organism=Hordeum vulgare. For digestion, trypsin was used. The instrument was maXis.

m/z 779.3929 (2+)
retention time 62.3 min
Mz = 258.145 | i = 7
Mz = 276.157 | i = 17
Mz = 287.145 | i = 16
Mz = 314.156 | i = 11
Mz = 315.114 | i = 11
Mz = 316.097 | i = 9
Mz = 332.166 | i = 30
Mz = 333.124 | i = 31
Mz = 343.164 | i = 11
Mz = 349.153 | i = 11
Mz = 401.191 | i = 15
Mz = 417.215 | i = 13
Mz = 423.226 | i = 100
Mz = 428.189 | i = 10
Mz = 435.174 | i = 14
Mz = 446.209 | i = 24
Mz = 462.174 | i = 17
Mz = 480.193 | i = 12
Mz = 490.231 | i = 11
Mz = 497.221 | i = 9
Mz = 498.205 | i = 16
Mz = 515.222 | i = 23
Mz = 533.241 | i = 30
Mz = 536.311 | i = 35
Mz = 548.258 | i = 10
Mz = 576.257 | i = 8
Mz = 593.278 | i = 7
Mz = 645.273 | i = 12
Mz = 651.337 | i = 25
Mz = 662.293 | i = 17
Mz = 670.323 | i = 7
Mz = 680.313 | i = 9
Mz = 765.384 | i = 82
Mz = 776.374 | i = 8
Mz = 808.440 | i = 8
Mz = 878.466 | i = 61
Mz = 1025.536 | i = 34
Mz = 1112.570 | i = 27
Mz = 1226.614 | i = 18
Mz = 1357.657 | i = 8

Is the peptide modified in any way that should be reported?
Negative.

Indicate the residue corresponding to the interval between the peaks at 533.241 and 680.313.
The spacing of 147.072 matches phenylalanine (F), whose residue mass is 147.068.

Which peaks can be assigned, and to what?
mz,ion
423.23,y3
765.38,y6
878.47,y7
536.31,y4
1025.54,y8
333.12,int. MNS
533.24,b5
332.17,b3
1112.57,y9
651.34,y5
446.21,b4
1226.61,y10
276.16,y2
480.19,int. MNSF
343.16,int. IND
349.15,int. NSF
315.11,int. MNS-H2O
490.23,int. FIND
314.16,b3-H2O
680.31,b6
1357.66,y11
776.37,b7-NH3
258.15,y2-H2O
670.32,y11-H2O++

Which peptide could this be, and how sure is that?
SIMNSFINDIFEK - very high

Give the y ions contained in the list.
y2, y3, y4, y5, y6, y7, y8, y9, y10 and y11.